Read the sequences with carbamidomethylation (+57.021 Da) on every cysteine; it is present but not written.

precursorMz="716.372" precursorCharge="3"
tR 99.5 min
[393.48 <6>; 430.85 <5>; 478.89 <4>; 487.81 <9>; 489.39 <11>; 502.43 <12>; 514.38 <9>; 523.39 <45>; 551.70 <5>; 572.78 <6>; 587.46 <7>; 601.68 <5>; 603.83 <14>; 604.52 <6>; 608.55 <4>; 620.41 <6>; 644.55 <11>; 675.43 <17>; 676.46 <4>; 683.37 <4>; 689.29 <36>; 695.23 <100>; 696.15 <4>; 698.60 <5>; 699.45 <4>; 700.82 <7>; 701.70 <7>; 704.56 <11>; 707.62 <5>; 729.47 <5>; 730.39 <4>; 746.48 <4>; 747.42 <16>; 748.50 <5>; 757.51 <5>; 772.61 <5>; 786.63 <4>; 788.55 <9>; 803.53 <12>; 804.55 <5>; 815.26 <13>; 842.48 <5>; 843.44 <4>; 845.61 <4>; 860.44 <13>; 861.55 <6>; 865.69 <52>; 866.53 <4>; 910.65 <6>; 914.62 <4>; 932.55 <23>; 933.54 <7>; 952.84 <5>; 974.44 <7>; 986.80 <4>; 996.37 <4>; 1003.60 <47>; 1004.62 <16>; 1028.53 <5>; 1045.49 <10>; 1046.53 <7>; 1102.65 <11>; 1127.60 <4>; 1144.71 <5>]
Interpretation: (+42.01)-M(+15.99)NKTDLVNAVAEQADLTKK [98%]
Mods: acetylation on the N-terminus and oxidation on M1; Formula: C90H155N25O33S; Calculated mass: 2146.0940 Da; Explained intensity: 43%; Protein match: HU family DNA-binding protein (D7S40_03100, A0A641ABM2); Organism: Staphylococcus aureus; Measured neutral mass: 2146.094 Da; Residues whose order the peaks leave open: M1-V7, L16-K19
Fragment annotation: 489.39 is y4, 604.52 is y5, 675.43 is y6, 803.53 is y7, 932.55 is y8, 1003.60 is y9, 502.43 is y9²⁺, 1102.65 is y10, 644.55 is y12²⁺, 860.44 is b7, 974.44 is b8, 487.81 is b8²⁺, 1045.49 is b9, 523.39 is b9²⁺, 1144.71 is b10, 842.48 is b7-H2O, 1028.53 is b9-NH3, 514.38 is b9-H2O²⁺, 1127.60 is b10-NH3, 676.46 is y6+i, 804.55 is y7+i, 861.55 is b7+i, 933.54 is y8+i, 1004.62 is y9+i, 1046.53 is b9+i

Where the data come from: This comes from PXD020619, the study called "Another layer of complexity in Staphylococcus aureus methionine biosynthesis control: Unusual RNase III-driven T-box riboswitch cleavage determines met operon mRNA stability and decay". The analysed material came from Staphylococcus aureus subsp. aureus str. Newman. The proteins had been digested by trypsin. Fragmentation used: CID. Fragment tolerance: 0.5 m/z.